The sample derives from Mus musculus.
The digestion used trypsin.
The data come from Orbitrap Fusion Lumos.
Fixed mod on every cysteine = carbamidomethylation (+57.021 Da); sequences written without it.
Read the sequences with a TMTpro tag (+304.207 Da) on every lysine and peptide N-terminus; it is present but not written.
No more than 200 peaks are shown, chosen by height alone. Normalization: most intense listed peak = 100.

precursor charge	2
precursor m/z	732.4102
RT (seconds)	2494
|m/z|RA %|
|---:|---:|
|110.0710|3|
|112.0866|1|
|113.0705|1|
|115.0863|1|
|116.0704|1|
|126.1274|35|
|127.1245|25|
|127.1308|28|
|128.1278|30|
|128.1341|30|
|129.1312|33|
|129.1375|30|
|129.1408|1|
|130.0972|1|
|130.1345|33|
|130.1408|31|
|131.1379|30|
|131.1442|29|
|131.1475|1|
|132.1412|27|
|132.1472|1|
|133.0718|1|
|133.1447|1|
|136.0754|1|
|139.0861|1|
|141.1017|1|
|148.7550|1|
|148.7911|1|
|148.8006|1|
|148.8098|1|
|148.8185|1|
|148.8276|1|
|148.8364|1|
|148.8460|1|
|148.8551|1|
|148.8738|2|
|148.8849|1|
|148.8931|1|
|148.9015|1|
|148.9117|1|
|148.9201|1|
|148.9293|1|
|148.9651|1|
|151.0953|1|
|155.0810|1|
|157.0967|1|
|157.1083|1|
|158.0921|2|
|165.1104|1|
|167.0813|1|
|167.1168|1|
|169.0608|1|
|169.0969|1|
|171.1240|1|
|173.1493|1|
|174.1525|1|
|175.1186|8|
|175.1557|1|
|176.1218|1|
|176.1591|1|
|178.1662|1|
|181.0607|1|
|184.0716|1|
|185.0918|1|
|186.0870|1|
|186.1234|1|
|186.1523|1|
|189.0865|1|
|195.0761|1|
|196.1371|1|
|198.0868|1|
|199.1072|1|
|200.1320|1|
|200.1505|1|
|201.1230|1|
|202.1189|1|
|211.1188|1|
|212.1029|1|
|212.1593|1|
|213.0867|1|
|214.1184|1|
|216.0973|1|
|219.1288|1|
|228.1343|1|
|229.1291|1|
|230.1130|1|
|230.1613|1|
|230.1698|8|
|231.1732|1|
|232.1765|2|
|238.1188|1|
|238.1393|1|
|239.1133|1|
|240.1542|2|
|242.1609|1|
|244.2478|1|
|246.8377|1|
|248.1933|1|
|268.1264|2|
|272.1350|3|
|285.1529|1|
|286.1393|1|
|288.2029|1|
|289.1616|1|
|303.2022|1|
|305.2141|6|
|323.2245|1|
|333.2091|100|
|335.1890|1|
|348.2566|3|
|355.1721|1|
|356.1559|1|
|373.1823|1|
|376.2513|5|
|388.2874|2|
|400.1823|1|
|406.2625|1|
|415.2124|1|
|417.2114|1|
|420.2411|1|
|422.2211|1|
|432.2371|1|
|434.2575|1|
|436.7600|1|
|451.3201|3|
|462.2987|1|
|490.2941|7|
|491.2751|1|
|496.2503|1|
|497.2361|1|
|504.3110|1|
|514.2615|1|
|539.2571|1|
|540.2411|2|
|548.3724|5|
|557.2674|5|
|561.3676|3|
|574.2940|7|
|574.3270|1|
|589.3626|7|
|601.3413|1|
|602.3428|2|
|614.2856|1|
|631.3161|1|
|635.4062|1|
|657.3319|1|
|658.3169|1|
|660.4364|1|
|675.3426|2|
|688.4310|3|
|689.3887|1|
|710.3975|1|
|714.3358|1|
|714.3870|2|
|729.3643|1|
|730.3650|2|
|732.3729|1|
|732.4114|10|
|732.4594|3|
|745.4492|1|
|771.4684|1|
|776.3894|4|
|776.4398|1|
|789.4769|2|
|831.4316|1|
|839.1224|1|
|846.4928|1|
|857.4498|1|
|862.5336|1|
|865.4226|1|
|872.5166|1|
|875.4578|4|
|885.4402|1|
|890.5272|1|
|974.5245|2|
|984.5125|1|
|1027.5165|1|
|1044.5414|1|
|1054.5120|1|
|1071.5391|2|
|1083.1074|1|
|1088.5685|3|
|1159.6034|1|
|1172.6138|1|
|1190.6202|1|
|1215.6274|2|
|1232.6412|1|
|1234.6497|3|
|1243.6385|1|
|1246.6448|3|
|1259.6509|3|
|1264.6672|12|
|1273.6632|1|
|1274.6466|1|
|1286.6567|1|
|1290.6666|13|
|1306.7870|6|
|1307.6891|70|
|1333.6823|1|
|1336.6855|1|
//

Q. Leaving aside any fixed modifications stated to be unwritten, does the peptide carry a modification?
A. No reportable modification.

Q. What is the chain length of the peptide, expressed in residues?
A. The peptide is 11 residues long.

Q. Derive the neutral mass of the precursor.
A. 1462.806 Da, the result of (m/z minus 1.00728) times 2.

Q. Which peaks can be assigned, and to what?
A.
- 112.0866: imm(R-NH3)
- 126.1274: tag reporter
- 127.1245: tag reporter
- 127.1308: tag reporter
- 128.1278: tag reporter
- 128.1341: tag reporter
- 129.1312: tag reporter
- 129.1375: tag reporter
- 129.1408: tag reporter
- 130.1345: tag reporter
- 130.1408: tag reporter
- 131.1379: tag reporter
- 131.1442: tag reporter
- 131.1475: tag reporter
- 132.1412: tag reporter
- 132.1472: tag reporter
- 133.1447: tag reporter
- 157.1083: y1-H2O
- 158.0921: y1-NH3
- 175.1186: y1
- 176.1218: y1 13C
- 268.1264: int. TPS-H2O
- 272.1350: y2-NH3
- 286.1393: int. TPS
- 289.1616: y2
- 305.2141: intact tag
- 348.2566: a1
- 373.1823: y3-NH3
- 376.2513: b1
- 400.1823: int. PSTN
- 462.2987: a2
- 490.2941: b2
- 557.2674: y5-NH3
- 561.3676: a3
- 574.2940: y5
- 589.3626: b3
- 657.3319: y6-H2O
- 658.3169: y6-NH3
- 660.4364: a4
- 675.3426: y6
- 688.4310: b4
- 732.4114: p^2
- 771.4684: b5-H2O
- 776.3894: y7
- 789.4769: b5
- 857.4498: y8-H2O
- 862.5336: a6
- 872.5166: b6-H2O
- 875.4578: y8
- 890.5272: b6
- 974.5245: y9
- 1071.5391: y10-NH3
- 1088.5685: y10

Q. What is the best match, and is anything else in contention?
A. ANVVTTPSTNR, 0.99

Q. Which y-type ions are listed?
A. y1, y2, y5, y6, y7, y8, y9 and y10.

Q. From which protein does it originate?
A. Ankyrin repeat and KH domain containing 1 (Ankhd1, E9PUR0), residues 1534 to 1544.